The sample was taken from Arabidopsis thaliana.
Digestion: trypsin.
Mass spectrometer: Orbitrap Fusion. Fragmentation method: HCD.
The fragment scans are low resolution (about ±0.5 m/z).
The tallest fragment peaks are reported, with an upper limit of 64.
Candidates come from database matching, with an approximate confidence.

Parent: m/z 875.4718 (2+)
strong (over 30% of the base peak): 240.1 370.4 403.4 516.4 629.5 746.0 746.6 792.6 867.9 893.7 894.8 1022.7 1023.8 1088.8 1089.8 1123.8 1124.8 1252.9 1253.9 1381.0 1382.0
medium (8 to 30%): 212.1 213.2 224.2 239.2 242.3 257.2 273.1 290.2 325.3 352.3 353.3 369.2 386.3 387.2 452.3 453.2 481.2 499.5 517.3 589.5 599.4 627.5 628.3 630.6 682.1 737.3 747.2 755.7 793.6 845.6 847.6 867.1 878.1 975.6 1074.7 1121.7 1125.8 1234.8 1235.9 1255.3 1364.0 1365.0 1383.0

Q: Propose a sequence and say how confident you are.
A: KIQQETETYILLDR
P(correct): 99%

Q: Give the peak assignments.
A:
| m/z | ion |
|---|---|
| 1123.8 | y9 |
| 1252.9 | y10 |
| 1381.0 | y11 |
| 1253.9 | y10 M+1 |
| 893.7 | y7 |
| 1124.8 | y9 M+1 |
| 1382.0 | y11 M+1 |
| 516.4 | y4 |
| 1022.7 | y8 |
| 629.5 | y5 |
| 370.4 | b3 |
| 894.8 | y7 M+1 |
| 1023.8 | y8 M+1 |
| 792.6 | y6 |
| 403.4 | y3 |
| 352.3 | b3-H2O |
| 517.3 | y4 M+1 |
| 242.3 | b2 |
| 1234.8 | b10 |
| 682.1 | y11-H2O++ |
| 290.2 | y2 |
| 386.3 | y3-NH3 |
| 793.6 | y6 M+1 |
| 1121.7 | b9 |
| 630.6 | y5 M+1 |
| 627.5 | b5 |
| 499.5 | y4-NH3 |

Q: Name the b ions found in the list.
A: b2, b3, b5, b9 and b10.

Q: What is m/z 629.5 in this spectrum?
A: Peak at m/z 629.5, assigned y5: the last 5 residues (ILLDR), charge 1+.

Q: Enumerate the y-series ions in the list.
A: y2, y3, y4, y5, y6, y7, y8, y9, y10 and y11.

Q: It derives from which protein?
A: ATP-dependent RNA helicase DEAH11, chloroplastic (At4g01020, P0CE10), residues 1431 to 1444; it is shared, with other genes numbering 7.